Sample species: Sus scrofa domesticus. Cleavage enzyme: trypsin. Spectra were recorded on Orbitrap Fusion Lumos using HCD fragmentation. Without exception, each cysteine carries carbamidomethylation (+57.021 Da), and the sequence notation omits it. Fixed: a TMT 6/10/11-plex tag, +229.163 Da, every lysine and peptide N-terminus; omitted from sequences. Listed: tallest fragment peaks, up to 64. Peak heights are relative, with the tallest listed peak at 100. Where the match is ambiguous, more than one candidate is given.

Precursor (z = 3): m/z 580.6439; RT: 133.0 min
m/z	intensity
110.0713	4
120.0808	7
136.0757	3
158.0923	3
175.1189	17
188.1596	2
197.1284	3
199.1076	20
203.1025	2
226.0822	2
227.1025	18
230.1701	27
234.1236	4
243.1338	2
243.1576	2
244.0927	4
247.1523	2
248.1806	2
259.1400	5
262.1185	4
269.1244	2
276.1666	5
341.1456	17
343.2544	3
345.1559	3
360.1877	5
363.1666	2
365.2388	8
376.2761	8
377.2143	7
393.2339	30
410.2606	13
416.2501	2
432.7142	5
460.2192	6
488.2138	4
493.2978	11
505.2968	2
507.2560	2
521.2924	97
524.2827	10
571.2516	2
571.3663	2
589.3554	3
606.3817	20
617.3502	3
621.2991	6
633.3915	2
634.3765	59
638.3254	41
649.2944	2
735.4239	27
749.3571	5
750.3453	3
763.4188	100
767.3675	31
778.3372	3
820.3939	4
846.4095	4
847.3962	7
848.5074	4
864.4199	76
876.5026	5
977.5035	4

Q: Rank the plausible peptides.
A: YQLEIPENFTTR, probability 99%

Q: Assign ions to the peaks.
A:
175.1189,y1
276.1666,y2
377.2143,y3
524.2827,y4
638.3254,y5
767.3675,y6
864.4199,y7
432.7142,y7²⁺
977.5035,y8
393.2339,b1
521.2924,b2
634.3765,b3
763.4188,b4
876.5026,b5
158.0923,y1-NH3
259.1400,y2-NH3
360.1877,y3-NH3
507.2560,y4-NH3
621.2991,y5-NH3
749.3571,y6-H2O
750.3453,y6-NH3
846.4095,y7-H2O
847.3962,y7-NH3
617.3502,b3-NH3
365.2388,a1
493.2978,a2
606.3817,a3
735.4239,a4
848.5074,a5
199.1076,PE-CO internal
203.1025,TT internal
226.0822,EN-H2O internal
227.1025,PE internal
234.1236,NF-CO internal
243.1338,LE internal
244.0927,EN internal
262.1185,NF internal
341.1456,PEN internal
345.1559,NFT-H2O internal
363.1666,NFT internal
488.2138,PENF internal
120.0808,immonium F
136.0757,immonium Y
230.1701,whole tag

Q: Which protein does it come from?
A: DNA mismatch repair protein (A0A8D1R0T4), residues 979 to 990; the same sequence is also encoded elsewhere (other genes: 28).